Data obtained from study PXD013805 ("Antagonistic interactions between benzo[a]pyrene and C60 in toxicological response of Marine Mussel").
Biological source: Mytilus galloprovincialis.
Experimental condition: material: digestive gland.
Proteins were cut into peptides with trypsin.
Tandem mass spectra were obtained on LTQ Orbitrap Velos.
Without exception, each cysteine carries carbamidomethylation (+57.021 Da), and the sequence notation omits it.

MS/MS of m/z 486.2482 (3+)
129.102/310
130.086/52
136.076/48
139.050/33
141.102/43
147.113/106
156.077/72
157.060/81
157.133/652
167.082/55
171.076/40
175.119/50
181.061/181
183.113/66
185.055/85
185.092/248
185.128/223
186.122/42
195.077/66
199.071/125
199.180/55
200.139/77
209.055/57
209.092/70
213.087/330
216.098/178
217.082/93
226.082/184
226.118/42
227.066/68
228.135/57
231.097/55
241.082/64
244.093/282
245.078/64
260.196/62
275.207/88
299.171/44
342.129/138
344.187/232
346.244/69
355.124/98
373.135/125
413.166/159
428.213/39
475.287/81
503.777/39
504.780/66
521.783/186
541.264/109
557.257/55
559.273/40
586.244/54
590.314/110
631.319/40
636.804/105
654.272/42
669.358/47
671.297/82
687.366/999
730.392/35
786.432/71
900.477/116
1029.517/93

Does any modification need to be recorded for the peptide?
No, nothing to report.

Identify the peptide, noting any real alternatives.
ALNEENVPDEAKK 99%

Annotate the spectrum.
y1-H2O at 129.10; y1-NH3 at 130.09; y1 at 147.11; a2 at 157.13; PD-CO internal at 185.09; b2 at 185.13; AK internal at 200.14; PD internal at 213.09; NE-CO internal at 216.10; DE-CO internal at 217.08; NE-H2O internal at 226.08; DE-H2O internal at 227.07; LN internal at 228.14; NE internal at 244.09; DE internal at 245.08; y2 at 275.21; b3 at 299.17; PDE internal at 342.13; y6 2+ at 344.19; y3 at 346.24; NEE-H2O internal at 355.12; NEE internal at 373.14; PDEA internal at 413.17; b4 at 428.21; y4 at 475.29; PDEAK internal at 541.26; b5 at 557.26; y5 at 590.31; y11 2+ at 636.80; b6-NH3 at 654.27; y6-H2O at 669.36; b6 at 671.30; y6 at 687.37; y7 at 786.43; y8 at 900.48; y9 at 1029.52

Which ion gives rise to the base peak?
What appears at m/z 687.366 is y6, namely the last 6 residues (PDEAKK), charge 1+.

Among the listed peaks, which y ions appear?
y1, y2, y3, y4, y5, y6, y7, y8, y9 and y11.

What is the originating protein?
Actin-modulator (MGAL_10B002664, A0A8B6D0L8), residues 254 to 266.

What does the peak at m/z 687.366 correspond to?
The peak at m/z 687.366 comes from y6, that is, the last 6 residues (PDEAKK), charge 1+.